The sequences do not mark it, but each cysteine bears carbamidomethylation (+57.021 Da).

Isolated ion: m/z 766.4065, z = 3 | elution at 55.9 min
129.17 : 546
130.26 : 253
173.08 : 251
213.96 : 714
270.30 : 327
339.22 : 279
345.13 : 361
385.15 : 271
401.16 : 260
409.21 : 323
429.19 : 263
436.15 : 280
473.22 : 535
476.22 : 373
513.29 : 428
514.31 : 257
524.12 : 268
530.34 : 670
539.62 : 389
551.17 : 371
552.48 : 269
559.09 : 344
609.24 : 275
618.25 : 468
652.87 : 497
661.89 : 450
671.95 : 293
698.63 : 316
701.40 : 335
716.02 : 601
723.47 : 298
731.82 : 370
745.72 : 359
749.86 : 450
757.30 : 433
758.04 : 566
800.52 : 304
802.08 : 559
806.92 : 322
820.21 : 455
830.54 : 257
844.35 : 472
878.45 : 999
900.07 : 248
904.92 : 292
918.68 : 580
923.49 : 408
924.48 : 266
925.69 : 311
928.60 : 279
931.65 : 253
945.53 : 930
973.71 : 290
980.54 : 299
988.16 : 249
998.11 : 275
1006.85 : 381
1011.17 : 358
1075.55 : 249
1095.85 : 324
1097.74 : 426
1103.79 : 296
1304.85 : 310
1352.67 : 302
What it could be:
1) [+43.0058]-AVMVVHNETATGVTSNIGAVRK | 80%
2) another sequence or form | 20%
Identified fragments: 473.22 y4, 530.34 y5, 757.30 y7, 844.35 y8, 945.53 y9, 551.17 y11^2, 878.45 y17^2, 213.96 b2, 345.13 b3, 173.08 b3^2, 923.49 b8, 1352.67 b13, 998.11 b20^2, 385.15 y3-17, 924.48 b8 iso1

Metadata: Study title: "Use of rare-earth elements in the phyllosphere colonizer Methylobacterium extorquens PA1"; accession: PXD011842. The biological material was derived from Methylorubrum extorquens PA1. Experimental condition: strain: PA1; material: bacterial cells. The protease used was trypsin. Fragmentation was carried out by HCD, with Orbitrap Fusion as the instrument. Fragment tolerance: 0.5 m/z.